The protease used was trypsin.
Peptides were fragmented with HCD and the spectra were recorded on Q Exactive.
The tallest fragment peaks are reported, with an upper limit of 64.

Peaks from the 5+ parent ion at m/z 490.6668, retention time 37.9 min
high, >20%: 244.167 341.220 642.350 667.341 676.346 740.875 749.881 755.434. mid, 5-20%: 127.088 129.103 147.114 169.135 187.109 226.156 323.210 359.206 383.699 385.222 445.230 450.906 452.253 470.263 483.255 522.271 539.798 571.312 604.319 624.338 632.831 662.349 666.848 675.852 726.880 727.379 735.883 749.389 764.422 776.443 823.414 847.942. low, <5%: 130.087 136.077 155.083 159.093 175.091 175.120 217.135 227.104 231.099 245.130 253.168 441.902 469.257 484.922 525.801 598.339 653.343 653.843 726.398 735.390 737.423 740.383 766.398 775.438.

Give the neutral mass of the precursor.
Result 2448.298 Da; calc: (m/z − 1.00728) × 5.

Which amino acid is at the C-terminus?
That is lysine (K).

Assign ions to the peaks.
147.114 → y1+ +K
244.167 → y2+ +P
341.220 → y3+ +P
470.263 → y4+ +E
571.312 → y5+ +T
755.434 → y7+ +LA
727.379 → y19+++
385.222 → b3+ +LRD
483.255 → b7++
539.798 → b8++ +L
604.319 → b9++ +E
632.831 → b10++ +G
676.346 → b11++ +S
749.881 → b12++ +F
847.942 → b14++ +PV
129.103 → y1-H2O+
130.087 → y1-NH3+
226.156 → y2-H2O+
323.210 → y3-H2O+
452.253 → y4-H2O+
624.338 → y6-H2O+
737.423 → y7-H2O+
253.168 → b2-NH3+
127.088 → b2-NH3++
667.341 → b11-H2O++
740.875 → b12-H2O++
217.135 → int(FP-CO)
227.104 → int(EP)
231.099 → int(TE)
245.130 → int(FP)
159.093 → immonium W

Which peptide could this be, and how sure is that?
1. LRDKQ[+0.9840]WHLEGSFPVLATEPPK (prob. 95%)

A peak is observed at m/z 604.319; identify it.
The peak at m/z 604.319 is the ion b9++, which here means the first 9 residues (LRDKQWHLE), charge 2+.

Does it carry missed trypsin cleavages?
Cleavage did not occur after R2 and K4; the total is 2.

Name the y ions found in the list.
y1, y2, y3, y4, y5, y7 and y19.